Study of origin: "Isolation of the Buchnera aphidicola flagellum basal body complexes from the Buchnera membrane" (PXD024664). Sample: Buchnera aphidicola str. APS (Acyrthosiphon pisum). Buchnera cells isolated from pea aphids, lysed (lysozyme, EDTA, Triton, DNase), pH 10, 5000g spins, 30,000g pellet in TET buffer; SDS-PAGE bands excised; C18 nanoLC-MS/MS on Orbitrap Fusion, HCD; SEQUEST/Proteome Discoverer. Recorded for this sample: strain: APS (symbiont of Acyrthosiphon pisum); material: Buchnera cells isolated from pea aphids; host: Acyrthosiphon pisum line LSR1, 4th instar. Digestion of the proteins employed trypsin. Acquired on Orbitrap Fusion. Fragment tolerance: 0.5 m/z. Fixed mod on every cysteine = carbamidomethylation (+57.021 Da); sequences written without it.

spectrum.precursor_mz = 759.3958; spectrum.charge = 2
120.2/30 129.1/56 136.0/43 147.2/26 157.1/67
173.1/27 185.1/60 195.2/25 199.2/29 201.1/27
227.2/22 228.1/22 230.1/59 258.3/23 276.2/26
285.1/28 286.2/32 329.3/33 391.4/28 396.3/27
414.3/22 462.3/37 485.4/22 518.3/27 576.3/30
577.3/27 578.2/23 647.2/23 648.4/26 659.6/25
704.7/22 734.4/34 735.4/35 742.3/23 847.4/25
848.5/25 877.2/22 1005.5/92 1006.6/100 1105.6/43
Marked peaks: 147.2 -> y1 +K; 276.2 -> y2 +E; 391.4 -> y3 +D; 462.3 -> y4 +A; 576.3 -> y5 +N; 647.2 -> y6 +A; 734.4 -> y7 +S; 847.4 -> y8 +I; 1005.5 -> y10 +GT; 185.1 -> b2 +AI; 286.2 -> b3 +T; 414.3 -> b4 +Q; 129.1 -> y1-H2O; 396.3 -> b4-H2O; 157.1 -> a2; 258.3 -> a3; 485.4 -> a5
Candidate: AITQVGTISANADEK (almost certain)
Elemental formula: C63H108N18O25 | Calculated mass: 1516.7733 Da | Bond coverage: 12 of 14 | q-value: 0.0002 | Protein match: Chaperonin GroEL (groEL, P25750) | Measured neutral mass: 1516.777 Da